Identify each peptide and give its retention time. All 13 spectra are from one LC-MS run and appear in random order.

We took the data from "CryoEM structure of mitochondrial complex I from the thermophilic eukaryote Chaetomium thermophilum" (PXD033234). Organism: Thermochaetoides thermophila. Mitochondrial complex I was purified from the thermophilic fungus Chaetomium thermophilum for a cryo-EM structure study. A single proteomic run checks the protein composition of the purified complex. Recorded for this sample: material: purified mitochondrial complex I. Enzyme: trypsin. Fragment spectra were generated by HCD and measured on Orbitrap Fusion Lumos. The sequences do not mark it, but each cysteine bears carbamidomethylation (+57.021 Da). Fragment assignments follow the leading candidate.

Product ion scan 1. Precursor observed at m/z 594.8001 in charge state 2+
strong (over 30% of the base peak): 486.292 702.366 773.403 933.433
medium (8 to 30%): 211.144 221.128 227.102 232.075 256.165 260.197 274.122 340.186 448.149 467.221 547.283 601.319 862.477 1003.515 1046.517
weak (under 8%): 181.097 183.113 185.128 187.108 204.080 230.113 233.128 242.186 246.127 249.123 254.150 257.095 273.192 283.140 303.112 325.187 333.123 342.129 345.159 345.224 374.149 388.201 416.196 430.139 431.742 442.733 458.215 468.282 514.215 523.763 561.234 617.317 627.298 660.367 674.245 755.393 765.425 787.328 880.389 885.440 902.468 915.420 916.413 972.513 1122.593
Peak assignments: 260.197 y2+, 486.292 y4+, 601.319 y5+, 702.366 y6+, 773.403 y7+, 933.433 y8+, 467.221 y8++, 1046.517 y9+, 523.763 y9++, 256.165 b3+, 416.196 b4+, 242.186 y2-H2O+, 468.282 y4-H2O+, 755.393 y7-H2O+, 915.420 y8-H2O+, 916.413 y8-NH3+, 458.215 y8-H2O++, 388.201 a4+, 185.128 int(AL), 204.080 int(CA-CO), 227.102 int(PE), 232.075 int(CA), 246.127 int(LC-CO), 274.122 int(LC), 333.123 int(CAT), 340.186 int(PEL), 342.129 int(DPE), 345.159 int(ALC), 448.149 int(CATD)
Sequence: AALCATDPELK (99%)
Retention time: 30.6 min

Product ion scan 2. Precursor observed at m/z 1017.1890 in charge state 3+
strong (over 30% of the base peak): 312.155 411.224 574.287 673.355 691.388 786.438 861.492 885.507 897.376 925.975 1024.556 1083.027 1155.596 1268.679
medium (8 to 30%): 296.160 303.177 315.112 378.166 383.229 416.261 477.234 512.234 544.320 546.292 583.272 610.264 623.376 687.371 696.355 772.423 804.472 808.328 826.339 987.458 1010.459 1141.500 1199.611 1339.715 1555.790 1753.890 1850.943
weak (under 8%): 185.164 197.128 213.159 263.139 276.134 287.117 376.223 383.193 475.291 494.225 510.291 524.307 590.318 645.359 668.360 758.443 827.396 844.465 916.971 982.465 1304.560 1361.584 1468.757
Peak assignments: 303.177 y2+, 416.261 y3+, 544.320 y4+, 691.388 y5+, 804.472 y6+, 861.492 y7+, 1024.556 y8+, 1155.596 y9+, 1268.679 y10+, 1339.715 y11+, 1468.757 y12+, 1555.790 y13+, 1753.890 y15+, 1850.943 y16+, 925.975 y16++, 1083.027 y19++, 213.159 b2+, 524.307 b5+, 623.376 b6+, 786.438 b7+, 885.507 b8+, 1199.611 b11+, 844.465 y7-NH3+, 916.971 y16-H2O++, 185.164 a2+, 758.443 a7+, 197.128 int(VP), 263.139 int(VY), 276.134 int(FQ), 296.160 int(PPT), 312.155 int(PVD), 315.112 int(PGC), 378.166 int(DVY), 383.193 int(PPTS), 411.224 int(VPVD), 477.234 int(VDVY), 512.234 int(PPTSE), 574.287 int(PVDVY), 583.272 int(PPTSEA), 610.264 int(PGCPPT), 673.355 int(PVDVYV)
Sequence: IVPVDVYVPGCPPTSEALMYGIFQLQR (99%)
Retention time: 56.3 min

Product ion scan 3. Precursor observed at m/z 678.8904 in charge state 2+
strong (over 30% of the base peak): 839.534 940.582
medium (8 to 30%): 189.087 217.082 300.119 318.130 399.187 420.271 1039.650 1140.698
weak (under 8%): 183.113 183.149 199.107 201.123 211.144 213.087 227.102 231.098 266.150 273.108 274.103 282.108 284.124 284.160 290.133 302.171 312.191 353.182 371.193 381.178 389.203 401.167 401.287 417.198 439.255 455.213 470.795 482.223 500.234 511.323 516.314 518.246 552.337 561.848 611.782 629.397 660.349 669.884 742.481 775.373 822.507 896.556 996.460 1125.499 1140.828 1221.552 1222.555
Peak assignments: 401.287 y3+, 516.314 y4+, 629.397 y5+, 742.481 y6+, 839.534 y7+, 420.271 y7++, 940.582 y8+, 470.795 y8++, 1039.650 y9+, 1140.698 y10+, 217.082 b2+, 318.130 b3+, 417.198 b4+, 518.246 b5+, 822.507 y7-NH3+, 511.323 y9-H2O++, 561.848 y10-H2O++, 300.119 b3-H2O+, 399.187 b4-H2O+, 500.234 b5-H2O+, 189.087 a2+, 290.133 a3+, 389.203 a4+, 669.884 precursor-H2O++, 183.113 int(TV-H2O), 183.149 int(PL-CO), 199.107 int(TP), 201.123 int(TV), 211.144 int(PL), 213.087 int(ET-H2O), 231.098 int(ET), 284.160 int(TVT-H2O), 302.171 int(TVT), 312.191 int(TPL), 439.255 int(PLID), 552.337 int(PLIDI)
Sequence: SETVTPLIDILR (99%)
Retention time: 48.9 min

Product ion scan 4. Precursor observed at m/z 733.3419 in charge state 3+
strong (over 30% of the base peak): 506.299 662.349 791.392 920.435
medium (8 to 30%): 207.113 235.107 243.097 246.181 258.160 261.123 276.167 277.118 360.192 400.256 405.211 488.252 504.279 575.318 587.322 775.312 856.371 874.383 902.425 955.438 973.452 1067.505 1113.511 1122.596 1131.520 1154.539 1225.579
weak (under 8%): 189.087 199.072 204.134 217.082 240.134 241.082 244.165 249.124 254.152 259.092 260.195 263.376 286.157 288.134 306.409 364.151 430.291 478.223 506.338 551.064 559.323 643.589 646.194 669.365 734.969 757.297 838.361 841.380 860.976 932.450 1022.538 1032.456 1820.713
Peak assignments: 276.167 y2+, 405.211 y3+, 504.279 y4+, 575.318 y5+, 662.349 y6+, 791.392 y7+, 920.435 y8+, 1067.505 y9+, 1154.539 y10+, 1225.579 y11+, 217.082 b2+, 775.312 b7+, 874.383 b8+, 973.452 b9+, 1131.520 b11+, 258.160 y2-H2O+, 902.425 y8-H2O+, 199.072 b2-H2O+, 757.297 b7-H2O+, 856.371 b8-H2O+, 955.438 b9-H2O+, 478.223 b9-H2O++, 1113.511 b11-H2O+, 189.087 a2+, 207.113 int(SF-CO), 235.107 int(SF), 241.082 int(EE-H2O), 249.124 int(FE-CO), 259.092 int(EE), 277.118 int(FE), 364.151 int(SFE)
Sequence: ESEEKGDVVASFEESAVETR (99%)
Retention time: 36.2 min

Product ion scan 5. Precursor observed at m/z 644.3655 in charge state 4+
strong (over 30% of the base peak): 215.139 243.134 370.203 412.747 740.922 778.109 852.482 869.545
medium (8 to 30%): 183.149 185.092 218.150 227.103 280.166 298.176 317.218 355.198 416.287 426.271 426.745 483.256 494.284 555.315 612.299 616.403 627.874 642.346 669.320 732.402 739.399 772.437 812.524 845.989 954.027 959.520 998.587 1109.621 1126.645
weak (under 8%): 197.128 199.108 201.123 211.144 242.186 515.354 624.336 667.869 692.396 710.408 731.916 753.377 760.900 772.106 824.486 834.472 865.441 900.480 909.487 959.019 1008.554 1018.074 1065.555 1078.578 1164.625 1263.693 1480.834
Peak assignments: 218.150 y2+, 317.218 y3+, 416.287 y4+, 515.354 y5+, 616.403 y6+, 812.524 y8+, 869.545 y9+, 998.587 y10+, 1126.645 y11+, 627.874 y12++, 692.396 y13++, 1480.834 y14+, 740.922 y14++, 494.284 y14+++, 845.989 y16++, 954.027 y18++, 1018.074 y19++, 778.109 y22+++, 243.134 b2+, 201.123 y2-NH3+, 426.271 y9-H2O++, 1109.621 y11-NH3+, 555.315 y11-NH3++, 731.916 y14-H2O++, 732.402 y14-NH3++, 215.139 a2+, 183.149 int(PI-CO), 185.092 int(PS), 197.128 int(PV), 199.108 int(EP-CO), 211.144 int(PI), 227.103 int(EP), 242.186 int(IK), 280.166 int(PSI-H2O), 298.176 int(PSI), 355.198 int(PEK), 483.256 int(PEKQ), 612.299 int(PEKQE), 642.346 int(PSIKSE), 669.320 int(PEKQEG)
Sequence: IEPSIKSEPIPEKQEGPVTVVVAK (99%)
Retention time: 34.1 min

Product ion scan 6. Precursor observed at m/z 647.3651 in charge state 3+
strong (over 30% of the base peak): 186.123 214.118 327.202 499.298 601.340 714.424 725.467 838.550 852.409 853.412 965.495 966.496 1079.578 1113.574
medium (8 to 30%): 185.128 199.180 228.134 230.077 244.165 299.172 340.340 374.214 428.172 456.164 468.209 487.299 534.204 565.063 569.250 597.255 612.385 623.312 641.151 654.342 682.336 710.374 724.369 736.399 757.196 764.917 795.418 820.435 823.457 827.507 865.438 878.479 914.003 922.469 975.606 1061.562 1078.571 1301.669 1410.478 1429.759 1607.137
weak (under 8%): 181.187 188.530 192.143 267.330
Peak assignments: 374.214 y3+, 487.299 y4+, 601.340 y5+, 714.424 y6+, 827.507 y7+, 1301.669 y11+, 1429.759 y12+, 764.917 y13++, 878.479 y15++, 914.003 y16++, 185.128 b2+, 1113.574 b10+, 820.435 y14-NH3++, 299.172 int(AVQ)
Sequence: IAVQVKSEEELLNLQAR (99%)
Probable second peptide in the scan: NVLIESTFGSPK, charge 2, m/z 646.35; its peaks: 214.118 b2+, 244.165 y2+, 327.202 b3+, 852.409 y8+, 965.495 y9+, 1078.571 y10+
Retention time: 38.6 min

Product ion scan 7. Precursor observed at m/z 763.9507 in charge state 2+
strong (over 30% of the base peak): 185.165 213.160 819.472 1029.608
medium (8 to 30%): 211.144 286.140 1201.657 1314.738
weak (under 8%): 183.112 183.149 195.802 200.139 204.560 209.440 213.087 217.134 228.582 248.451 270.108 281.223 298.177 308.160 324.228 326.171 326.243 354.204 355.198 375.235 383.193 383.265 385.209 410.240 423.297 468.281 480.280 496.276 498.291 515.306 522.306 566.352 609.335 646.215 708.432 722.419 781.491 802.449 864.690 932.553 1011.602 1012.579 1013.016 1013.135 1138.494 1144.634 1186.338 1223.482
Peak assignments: 375.235 y3+, 522.306 y4+, 609.335 y5+, 722.419 y6+, 819.472 y7+, 410.240 y7++, 932.553 y8+, 1029.608 y9+, 515.306 y9++, 1144.634 y10+, 1201.657 y11+, 1314.738 y12+, 213.160 b2+, 326.243 b3+, 383.265 b4+, 498.291 b5+, 708.432 b7+, 802.449 y7-NH3+, 1011.602 y9-H2O+, 1012.579 y9-NH3+, 480.280 b5-H2O+, 185.165 a2+, 183.149 int(PL-CO), 211.144 int(PL), 213.087 int(DP), 270.108 int(GDP), 286.140 int(IGD), 298.177 int(PLS), 324.228 int(LPL), 326.171 int(DPL), 383.193 int(IGDP), 385.209 int(VIGD)
Sequence: LVIGDPLPLSFSIR (99%)
Retention time: 52.5 min

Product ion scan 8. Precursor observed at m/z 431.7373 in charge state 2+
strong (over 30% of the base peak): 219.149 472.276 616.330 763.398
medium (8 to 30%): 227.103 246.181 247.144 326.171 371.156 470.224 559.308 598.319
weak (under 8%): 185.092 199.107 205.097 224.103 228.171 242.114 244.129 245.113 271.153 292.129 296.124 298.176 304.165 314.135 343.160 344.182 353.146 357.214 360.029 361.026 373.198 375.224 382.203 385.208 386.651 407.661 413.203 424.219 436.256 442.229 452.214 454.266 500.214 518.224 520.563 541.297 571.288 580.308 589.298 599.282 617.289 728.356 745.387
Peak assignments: 246.181 y2+, 375.224 y3+, 472.276 y4+, 559.308 y5+, 616.330 y6+, 763.398 y7+, 382.203 y7++, 247.144 b2+, 304.165 b3+, 617.289 b6+, 228.171 y2-H2O+, 357.214 y3-H2O+, 454.266 y4-H2O+, 541.297 y5-H2O+, 271.153 y5-H2O++, 598.319 y6-H2O+, 745.387 y7-H2O+, 373.198 y7-H2O++, 599.282 b6-H2O+, 219.149 a2+, 589.298 a6+, 185.092 int(SP), 199.107 int(PE-CO), 205.097 int(FG), 224.103 int(GSP-H2O), 227.103 int(PE), 242.114 int(GSP), 292.129 int(FGS), 296.124 int(SPE-H2O), 314.135 int(SPE), 326.171 int(PEV), 371.156 int(GSPE), 413.203 int(SPEV)
Sequence: VFGSPEVK (99%)
Retention time: 28.1 min

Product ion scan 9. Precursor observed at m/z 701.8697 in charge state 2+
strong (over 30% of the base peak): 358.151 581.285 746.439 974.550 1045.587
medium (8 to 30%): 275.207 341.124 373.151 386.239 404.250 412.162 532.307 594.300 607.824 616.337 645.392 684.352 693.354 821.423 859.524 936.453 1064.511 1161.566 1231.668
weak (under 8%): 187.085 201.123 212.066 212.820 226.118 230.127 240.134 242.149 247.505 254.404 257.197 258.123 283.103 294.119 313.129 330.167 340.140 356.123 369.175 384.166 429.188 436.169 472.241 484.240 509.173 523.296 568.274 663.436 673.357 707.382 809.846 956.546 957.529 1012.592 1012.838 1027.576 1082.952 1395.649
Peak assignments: 275.207 y2+, 404.250 y3+, 532.307 y4+, 645.392 y5+, 746.439 y6+, 859.524 y7+, 974.550 y8+, 1045.587 y9+, 523.296 y9++, 1231.668 y10+, 616.337 y10++, 673.357 y11++, 358.151 b3+, 429.188 b4+, 257.197 y2-H2O+, 386.239 y3-H2O+, 956.546 y8-H2O+, 957.529 y8-NH3+, 1027.576 y9-H2O+, 607.824 y10-NH3++, 340.140 b3-H2O+, 341.124 b3-NH3+, 412.162 b4-NH3+, 693.354 precursor-NH3++, 230.127 int(WA-CO), 258.123 int(WA), 330.167 int(DLT), 373.151 int(WAD), 472.241 int(TLQE)
Sequence: GNWADLTLQEKK (99%)
Probable second peptide in the scan: AGLPGADNLYQQR, charge 2, m/z 701.86; its peaks: 242.149 b3+, 594.300 y4+, 707.382 y5+, 821.423 y6+, 936.453 y7+, 1064.511 y9+, 1161.566 y10+
Retention time: 33.6 min

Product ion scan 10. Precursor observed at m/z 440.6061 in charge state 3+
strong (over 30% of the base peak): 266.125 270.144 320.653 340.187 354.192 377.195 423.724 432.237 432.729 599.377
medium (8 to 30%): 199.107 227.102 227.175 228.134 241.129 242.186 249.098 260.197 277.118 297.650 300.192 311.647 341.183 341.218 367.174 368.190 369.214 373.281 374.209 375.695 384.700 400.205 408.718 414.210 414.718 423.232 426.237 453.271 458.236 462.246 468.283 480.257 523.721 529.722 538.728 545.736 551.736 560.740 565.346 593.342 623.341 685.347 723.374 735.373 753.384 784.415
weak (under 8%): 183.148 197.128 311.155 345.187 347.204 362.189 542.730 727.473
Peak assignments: 260.197 y2+, 373.281 y3+, 599.377 y5+, 300.192 y5++, 727.473 y6+, 266.125 b2+, 367.174 b3+, 480.257 b4+, 593.342 b5+, 242.186 y2-H2O+, 249.098 b2-NH3+, 462.246 b4-H2O+, 565.346 a5+
Sequence: HQTLLKPELIK (99%)
Retention time: 30.2 min

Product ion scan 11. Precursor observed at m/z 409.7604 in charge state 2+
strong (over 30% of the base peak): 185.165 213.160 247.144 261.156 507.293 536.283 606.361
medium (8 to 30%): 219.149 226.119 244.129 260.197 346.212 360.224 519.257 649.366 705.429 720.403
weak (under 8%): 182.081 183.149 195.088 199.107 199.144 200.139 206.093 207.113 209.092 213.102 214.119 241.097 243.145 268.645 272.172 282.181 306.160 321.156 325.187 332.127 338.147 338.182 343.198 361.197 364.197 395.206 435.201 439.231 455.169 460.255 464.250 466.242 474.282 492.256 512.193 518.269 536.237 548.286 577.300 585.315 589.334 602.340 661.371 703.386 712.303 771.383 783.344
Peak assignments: 261.156 y2+, 360.224 y3+, 507.293 y4+, 606.361 y5+, 705.429 y6+, 213.160 b2+, 243.145 y2-H2O+, 244.129 y2-NH3+, 343.198 y3-NH3+, 589.334 y5-NH3+, 185.165 a2+, 199.144 int(VV), 214.119 int(VN), 219.149 int(VF-CO), 247.144 int(VF), 346.212 int(VVF), 460.255 int(VFVN)
Sequence: LVVFVNK (98%)
Retention time: 34.4 min

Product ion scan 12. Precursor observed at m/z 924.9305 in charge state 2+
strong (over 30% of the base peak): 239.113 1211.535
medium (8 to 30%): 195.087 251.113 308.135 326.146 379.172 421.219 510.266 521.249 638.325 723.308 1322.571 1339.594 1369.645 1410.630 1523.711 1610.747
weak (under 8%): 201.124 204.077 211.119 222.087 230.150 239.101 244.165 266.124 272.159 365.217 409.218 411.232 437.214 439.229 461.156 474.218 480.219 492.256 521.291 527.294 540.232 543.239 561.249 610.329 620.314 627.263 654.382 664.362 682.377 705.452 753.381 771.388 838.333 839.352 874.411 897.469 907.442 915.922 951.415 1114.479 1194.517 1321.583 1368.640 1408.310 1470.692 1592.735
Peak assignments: 521.249 y4+, 723.308 y6+, 838.333 y7+, 951.415 y8+, 1114.479 y9+, 1211.535 y10+, 1339.594 y11+, 1410.630 y12+, 1523.711 y13+, 1610.747 y14+, 874.411 y15++, 239.113 b2+, 326.146 b3+, 439.229 b4+, 510.266 b5+, 638.325 b6+, 1194.517 y10-NH3+, 1321.583 y11-H2O+, 1322.571 y11-NH3+, 1592.735 y14-H2O+, 308.135 b3-H2O+, 421.219 b4-H2O+, 492.256 b5-H2O+, 620.314 b6-H2O+, 211.119 a2+, 411.232 a4+, 610.329 a6+, 915.922 precursor-H2O++, 201.124 int(SL), 272.159 int(SLA), 409.218 int(HSLA)
Sequence: THSLAQPYLDSDMQSR (99%)
Retention time: 31.5 min

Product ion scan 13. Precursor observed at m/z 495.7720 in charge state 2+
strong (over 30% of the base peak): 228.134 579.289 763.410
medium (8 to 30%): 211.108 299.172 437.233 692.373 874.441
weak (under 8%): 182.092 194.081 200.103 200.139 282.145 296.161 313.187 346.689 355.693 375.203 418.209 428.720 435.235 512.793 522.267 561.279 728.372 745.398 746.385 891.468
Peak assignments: 435.235 y3+, 522.267 y4+, 579.289 y5+, 692.373 y6+, 346.689 y6++, 763.410 y7+, 891.468 y8+, 228.134 b2+, 299.172 b3+, 418.209 y3-NH3+, 561.279 y5-H2O+, 745.398 y7-H2O+, 746.385 y7-NH3+, 874.441 y8-NH3+, 437.233 y8-H2O++, 211.108 b2-NH3+, 282.145 b3-NH3+, 200.139 a2+, 200.103 int(QA), 313.187 int(QAL)
Sequence: VQALGSPYR (99%)
Retention time: 27.9 min